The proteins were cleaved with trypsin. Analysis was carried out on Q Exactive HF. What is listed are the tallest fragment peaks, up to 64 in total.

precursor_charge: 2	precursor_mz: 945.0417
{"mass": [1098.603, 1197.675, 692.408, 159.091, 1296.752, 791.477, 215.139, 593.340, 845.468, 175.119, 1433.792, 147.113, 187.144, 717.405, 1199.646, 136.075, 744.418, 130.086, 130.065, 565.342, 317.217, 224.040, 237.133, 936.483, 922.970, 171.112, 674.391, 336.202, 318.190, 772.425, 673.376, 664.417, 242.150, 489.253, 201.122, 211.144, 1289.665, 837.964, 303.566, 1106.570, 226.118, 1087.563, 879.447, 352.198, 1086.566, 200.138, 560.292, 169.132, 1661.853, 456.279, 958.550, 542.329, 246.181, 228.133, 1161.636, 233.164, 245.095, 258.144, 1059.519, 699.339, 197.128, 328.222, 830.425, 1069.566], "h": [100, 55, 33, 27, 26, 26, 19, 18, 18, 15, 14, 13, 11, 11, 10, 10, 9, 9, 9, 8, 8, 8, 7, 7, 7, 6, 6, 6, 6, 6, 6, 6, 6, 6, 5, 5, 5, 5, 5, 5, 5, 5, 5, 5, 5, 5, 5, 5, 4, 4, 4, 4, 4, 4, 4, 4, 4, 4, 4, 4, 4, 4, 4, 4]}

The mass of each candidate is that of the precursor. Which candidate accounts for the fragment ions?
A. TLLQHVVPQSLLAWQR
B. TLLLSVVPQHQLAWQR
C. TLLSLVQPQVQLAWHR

Pick A, TLLQHVVPQSLLAWQR. Matched b and y ions per candidate: 15 for A, 7 for B and 4 for C.

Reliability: 0.99
Peak identities: y1 = 175.119, y3 = 489.253, y4 = 560.292, y5 = 673.376, y9 = 1098.603, y10 = 1197.675, y11 = 1296.752, y12 = 1433.792, y12++ = 717.405, b2 = 215.139, b3 = 328.222, b4 = 456.279, b5 = 593.340, b6 = 692.408, b7 = 791.477, y13-H2O++ = 772.425, b2-H2O = 197.128, b6-H2O = 674.391, a2 = 187.144, a5 = 565.342, a6 = 664.417, internal-SL = 201.122, internal-PQ = 226.118, internal-HV = 237.133, internal-LQ = 242.150, internal-HVV = 336.202, imm(W) = 159.091